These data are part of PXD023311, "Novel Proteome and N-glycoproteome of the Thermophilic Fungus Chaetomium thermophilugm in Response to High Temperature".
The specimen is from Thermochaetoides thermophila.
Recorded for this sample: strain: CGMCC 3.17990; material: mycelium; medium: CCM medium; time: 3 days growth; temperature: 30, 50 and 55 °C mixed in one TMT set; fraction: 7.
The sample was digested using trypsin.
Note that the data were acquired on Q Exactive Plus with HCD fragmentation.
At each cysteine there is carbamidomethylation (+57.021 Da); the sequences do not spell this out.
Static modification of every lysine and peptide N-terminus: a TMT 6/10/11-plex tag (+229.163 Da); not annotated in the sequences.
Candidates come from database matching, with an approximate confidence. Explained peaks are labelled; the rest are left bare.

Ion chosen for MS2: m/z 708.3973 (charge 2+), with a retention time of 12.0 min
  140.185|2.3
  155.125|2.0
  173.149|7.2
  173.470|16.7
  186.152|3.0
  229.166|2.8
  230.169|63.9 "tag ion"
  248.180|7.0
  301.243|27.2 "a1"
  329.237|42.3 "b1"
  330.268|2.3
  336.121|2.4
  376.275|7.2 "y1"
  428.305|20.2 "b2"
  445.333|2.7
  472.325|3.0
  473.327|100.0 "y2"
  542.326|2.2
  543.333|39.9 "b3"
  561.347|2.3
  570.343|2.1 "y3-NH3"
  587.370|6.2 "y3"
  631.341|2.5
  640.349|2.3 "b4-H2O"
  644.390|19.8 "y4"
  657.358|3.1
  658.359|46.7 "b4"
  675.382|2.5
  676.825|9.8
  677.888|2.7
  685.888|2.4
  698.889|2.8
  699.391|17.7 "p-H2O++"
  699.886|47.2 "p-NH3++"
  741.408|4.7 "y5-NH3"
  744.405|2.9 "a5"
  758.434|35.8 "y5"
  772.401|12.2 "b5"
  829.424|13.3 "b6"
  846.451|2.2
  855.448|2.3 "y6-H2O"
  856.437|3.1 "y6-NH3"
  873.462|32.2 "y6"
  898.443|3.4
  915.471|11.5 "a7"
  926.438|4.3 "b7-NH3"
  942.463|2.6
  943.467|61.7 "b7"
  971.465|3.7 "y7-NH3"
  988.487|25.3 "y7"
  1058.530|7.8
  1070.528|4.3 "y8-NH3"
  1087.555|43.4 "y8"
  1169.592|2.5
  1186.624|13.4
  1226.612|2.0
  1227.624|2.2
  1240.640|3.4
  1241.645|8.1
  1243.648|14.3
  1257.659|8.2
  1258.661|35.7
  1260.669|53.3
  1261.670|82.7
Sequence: VVDDNGNPK (secure)
Modifications: only the fixed ones
Chemical formula: C55[13C]8H104N14[15N]2O20
Theoretical neutral mass: 1414.7822 Da
Precursor error: -1.5 ppm
Share of listed intensity explained: 68%
Bond coverage: 8 of 8
From protein: Ribosome-associated molecular chaperone SSB1 (SSB1, G0SCU5)
Location: 97-105
Order taken from the database: none